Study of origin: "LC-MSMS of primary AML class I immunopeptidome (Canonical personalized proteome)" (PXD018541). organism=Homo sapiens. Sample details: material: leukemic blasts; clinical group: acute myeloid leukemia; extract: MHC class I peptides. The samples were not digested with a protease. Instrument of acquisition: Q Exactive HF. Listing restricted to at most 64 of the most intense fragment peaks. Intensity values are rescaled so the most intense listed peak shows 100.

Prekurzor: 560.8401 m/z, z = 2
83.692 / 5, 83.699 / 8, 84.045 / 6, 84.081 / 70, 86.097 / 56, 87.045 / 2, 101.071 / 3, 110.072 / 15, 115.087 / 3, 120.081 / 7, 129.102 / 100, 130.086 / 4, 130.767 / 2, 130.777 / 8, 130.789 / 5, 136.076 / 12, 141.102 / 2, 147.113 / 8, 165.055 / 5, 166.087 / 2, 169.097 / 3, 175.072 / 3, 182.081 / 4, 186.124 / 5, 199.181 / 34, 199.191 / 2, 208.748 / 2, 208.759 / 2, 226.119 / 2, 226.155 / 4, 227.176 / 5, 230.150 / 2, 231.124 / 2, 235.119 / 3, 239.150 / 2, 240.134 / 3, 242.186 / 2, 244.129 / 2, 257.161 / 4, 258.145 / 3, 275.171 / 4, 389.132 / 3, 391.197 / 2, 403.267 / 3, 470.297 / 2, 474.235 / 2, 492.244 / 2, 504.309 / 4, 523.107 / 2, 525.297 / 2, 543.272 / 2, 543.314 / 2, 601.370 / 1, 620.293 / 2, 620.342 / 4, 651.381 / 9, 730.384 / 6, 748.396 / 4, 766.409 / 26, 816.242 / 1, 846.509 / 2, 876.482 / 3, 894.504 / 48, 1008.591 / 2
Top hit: IIKDFTKQK
Assignment confidence: 0.99
PTMs: none; Molecular formula: C52H89N13O14; Theoretical neutral mass: 1119.6652 Da; Precursor error: +0.4 ppm; Share of listed intensity explained: 75%; Cleavages seen: 7 of 8; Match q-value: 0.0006; Source protein: DNA replication licensing factor MCM5 (MCM5, P33992); Taxon: Homo sapiens; Order taken from the database: none
Marked peaks: 147.113: y1, 275.171: y2, 403.267: y3, 504.309: y4, 651.381: y5, 766.409: y6, 894.504: y7, 227.176: b2, 470.297: b4, 846.509: b7, 129.102: y1-H2O, 130.086: y1-NH3, 257.161: y2-H2O, 258.145: y2-NH3, 748.396: y6-H2O, 199.181: a2, 230.150: internal TK, 242.186: internal IK, 244.129: internal KD, 391.197: internal KDF, 492.244: internal KDFT, 84.045: imm Q-NH3, 84.081: imm K-NH3, 86.097: imm L/I, 101.071: imm Q, 120.081: imm F